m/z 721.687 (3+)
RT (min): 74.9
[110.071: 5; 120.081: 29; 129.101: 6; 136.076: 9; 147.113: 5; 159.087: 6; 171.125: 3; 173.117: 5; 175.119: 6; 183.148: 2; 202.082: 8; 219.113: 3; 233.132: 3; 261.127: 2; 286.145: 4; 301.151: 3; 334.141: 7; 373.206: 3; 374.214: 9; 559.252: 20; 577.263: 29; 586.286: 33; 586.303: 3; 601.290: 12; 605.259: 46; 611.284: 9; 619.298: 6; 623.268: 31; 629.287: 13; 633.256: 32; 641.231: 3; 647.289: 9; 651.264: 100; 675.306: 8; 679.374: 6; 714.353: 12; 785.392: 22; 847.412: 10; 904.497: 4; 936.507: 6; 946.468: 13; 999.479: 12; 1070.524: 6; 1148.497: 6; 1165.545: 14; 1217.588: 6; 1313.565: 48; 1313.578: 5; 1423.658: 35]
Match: M[Oxidation]LIGMVDAVFADVAQPDQAR
Probability: 80%
Also possible: MLIGM[Oxidation]VDAVFADVAQPDQAR - 10%
Localization is not certain.
Observed mass: 2162.039 Da
Peak identities for the first candidate: 586.286 is y5; 120.081 is immonium F; 785.392 is y7; 946.468 is b9; 714.353 is y6; 999.479 is y9; 847.412 is b8; 374.214 is b3; 334.141 is int(FAD); 1070.524 is y10; 1217.588 is y11; 175.119 is y1; 233.132 is a2; 261.127 is b2

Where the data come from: The protease used was trypsin.